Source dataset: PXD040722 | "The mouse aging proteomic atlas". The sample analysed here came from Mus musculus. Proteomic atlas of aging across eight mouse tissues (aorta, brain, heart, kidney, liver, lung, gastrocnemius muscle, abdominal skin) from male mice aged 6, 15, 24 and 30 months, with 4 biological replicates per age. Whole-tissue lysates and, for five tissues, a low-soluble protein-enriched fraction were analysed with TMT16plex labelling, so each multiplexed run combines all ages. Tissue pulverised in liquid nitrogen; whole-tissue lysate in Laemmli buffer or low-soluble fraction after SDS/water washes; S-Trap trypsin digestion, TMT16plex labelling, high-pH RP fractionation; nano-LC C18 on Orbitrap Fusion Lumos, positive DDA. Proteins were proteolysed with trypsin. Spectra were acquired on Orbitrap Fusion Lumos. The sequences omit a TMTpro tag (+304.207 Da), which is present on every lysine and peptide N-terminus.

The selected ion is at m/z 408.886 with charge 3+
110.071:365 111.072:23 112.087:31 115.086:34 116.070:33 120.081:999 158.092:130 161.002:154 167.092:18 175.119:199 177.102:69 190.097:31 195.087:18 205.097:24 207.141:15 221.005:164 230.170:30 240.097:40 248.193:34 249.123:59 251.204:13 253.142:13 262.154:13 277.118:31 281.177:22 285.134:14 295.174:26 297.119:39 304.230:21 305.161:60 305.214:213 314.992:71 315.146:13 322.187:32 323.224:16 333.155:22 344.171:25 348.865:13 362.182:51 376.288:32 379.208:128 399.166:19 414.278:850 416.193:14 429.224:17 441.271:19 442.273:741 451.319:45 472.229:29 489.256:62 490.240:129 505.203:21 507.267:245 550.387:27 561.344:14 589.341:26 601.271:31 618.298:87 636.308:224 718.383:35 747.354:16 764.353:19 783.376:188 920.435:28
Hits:
#1 HFEQGFR - 99%
Modified residues: only the fixed ones | Chemical formula: C50[13C]7H82N14[15N]2O14 | Calculated mass: 1223.6372 Da | Intensity explained: 81% | Bond coverage: 6 of 6 | Stretches of unproven order: none
Matched peaks: 120.08 Imm-F; 414.28 a1; 442.27 b1; 110.07 Imm-H; 507.27 y4; 636.31 y5; 305.21 tag ion; 175.12 y1; 783.38 y6; 158.09 y1-NH3; 490.24 y4-NH3; 379.21 y3; 618.30 y5-H2O; 177.10 int(GF-CO); 489.26 y4-H2O; 305.16 y2-NH3; 249.12 int(FE-CO); 362.18 y3-NH3; 718.38 b3; 322.19 y2; 277.12 int(FE); 112.09 Imm-R-NH3; 295.17 b2(2+); 589.34 b2; 205.10 int(GF); 333.16 int(QGF); 561.34 a2